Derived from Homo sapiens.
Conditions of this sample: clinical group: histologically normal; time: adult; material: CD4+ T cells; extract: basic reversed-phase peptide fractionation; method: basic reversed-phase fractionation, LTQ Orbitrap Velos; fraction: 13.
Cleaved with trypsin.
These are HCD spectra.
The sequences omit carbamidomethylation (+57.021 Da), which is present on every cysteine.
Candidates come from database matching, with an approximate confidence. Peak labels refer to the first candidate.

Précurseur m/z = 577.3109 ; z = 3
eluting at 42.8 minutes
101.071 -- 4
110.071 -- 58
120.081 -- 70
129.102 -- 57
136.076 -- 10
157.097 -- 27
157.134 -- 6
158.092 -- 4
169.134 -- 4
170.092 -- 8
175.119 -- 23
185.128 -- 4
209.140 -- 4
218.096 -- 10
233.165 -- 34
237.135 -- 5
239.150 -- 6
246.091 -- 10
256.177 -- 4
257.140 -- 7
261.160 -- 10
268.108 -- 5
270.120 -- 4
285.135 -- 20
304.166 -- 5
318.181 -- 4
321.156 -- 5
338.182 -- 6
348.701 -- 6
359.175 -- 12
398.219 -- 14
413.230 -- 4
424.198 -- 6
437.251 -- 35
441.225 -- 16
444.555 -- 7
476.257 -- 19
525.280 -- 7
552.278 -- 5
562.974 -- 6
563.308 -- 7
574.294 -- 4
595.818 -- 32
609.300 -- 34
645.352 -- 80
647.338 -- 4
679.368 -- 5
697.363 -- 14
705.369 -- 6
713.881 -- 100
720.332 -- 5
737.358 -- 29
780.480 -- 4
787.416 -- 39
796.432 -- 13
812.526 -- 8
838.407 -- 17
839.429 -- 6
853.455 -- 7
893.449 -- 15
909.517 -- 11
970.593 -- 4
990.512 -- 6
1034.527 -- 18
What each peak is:
- 175.12: y1+
- 338.18: y2+
- 437.25: y3+
- 552.28: y4+
- 609.30: y5+
- 737.36: y6+
- 838.41: y7+
- 1034.53: y9+
- 595.82: y10++
- 645.35: y11++
- 713.88: y12++
- 476.26: y12+++
- 787.42: y13++
- 525.28: y13+++
- 157.10: b1+
- 304.17: b2+
- 441.23: b3+
- 348.70: b5++
- 647.34: b11++
- 158.09: y1-NH3+
- 321.16: y2-NH3+
- 720.33: y6-NH3+
- 705.37: y12-NH3++
- 679.37: b5-NH3+
- 129.10: a1+
- 413.23: a3+
- 209.14: internal-HV-CO
- 237.14: internal-HV
- 256.18: internal-VR
- 257.14: internal-FH-CO
- 285.14: internal-FH
- 101.07: Imm-Q
- 110.07: Imm-H
- 120.08: Imm-F
- 136.08: Imm-Y
ID: [Carbamyl]-LFHVRPVTQGDVYR
Certainty: confident, 99%
Formula: C78H120N24O21
Theoretical neutral mass: 1728.9060 Da
Share of listed intensity explained: 76%
Bonds covered: 12 of 13
Precursor neutral mass: 1728.911 Da
Order not fixed by the main ion series: P6-V7